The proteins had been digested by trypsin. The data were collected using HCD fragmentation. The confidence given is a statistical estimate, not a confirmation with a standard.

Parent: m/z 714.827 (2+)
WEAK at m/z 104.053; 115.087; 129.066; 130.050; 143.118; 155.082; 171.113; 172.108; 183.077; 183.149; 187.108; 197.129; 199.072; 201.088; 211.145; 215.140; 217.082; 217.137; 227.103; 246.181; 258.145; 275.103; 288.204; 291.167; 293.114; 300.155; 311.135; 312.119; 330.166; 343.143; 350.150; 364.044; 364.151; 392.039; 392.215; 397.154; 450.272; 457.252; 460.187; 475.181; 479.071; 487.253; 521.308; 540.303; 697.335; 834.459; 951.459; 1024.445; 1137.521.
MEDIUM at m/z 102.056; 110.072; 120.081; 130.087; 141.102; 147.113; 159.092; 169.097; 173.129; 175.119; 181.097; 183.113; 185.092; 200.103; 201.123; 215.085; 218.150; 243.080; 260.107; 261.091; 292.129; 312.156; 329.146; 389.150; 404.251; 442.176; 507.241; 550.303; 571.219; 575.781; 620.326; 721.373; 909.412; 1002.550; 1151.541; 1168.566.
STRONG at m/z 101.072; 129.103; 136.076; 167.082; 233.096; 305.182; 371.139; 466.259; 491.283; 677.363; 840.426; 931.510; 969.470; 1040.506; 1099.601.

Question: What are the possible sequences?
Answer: EMQAEYWSVSAK [99%]

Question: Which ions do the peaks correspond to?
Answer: {"147.113": "y(1)", "218.150": "y(2)", "305.182": "y(3)", "404.251": "y(4)", "491.283": "y(5)", "677.363": "y(6)", "840.426": "y(7)", "969.470": "y(8)", "1040.506": "y(9)", "1168.566": "y(10)", "261.091": "b(2)", "389.150": "b(3)", "460.187": "b(4)", "129.103": "y(1)-H2O", "130.087": "y(1)-NH3", "201.123": "y(2)-NH3", "951.459": "y(8)-H2O", "1151.541": "y(10)-NH3", "575.781": "y(10)-H2O(2+)", "243.080": "b(2)-H2O", "371.139": "b(3)-H2O", "442.176": "b(4)-H2O", "571.219": "b(5)-H2O", "102.056": "a(1)", "233.096": "a(2)", "169.097": "internal-SV-H2O", "172.108": "internal-QA-CO", "183.077": "internal-AE-H2O", "187.108": "internal-SV", "200.103": "internal-QA", "201.088": "internal-AE", "258.145": "internal-VSA", "260.107": "internal-MQ", "275.103": "internal-EY-H2O", "293.114": "internal-EY", "311.135": "internal-QAE-H2O", "329.146": "internal-QAE", "350.150": "internal-YW", "364.151": "internal-AEY", "101.072": "immonium Q", "104.053": "immonium M", "136.076": "immonium Y", "159.092": "immonium W"}
Likely interfering peptide: LSEPAPLTLDTSGK, 2+, precursor 714.88. Ions: y(3) 291.167, b(3) 330.166, y(4) 392.215, y(5) 507.241, y(6) 620.326, y(7) 721.373, y(8) 834.459, y(9) 931.510, y(10) 1002.550, y(11) 1099.601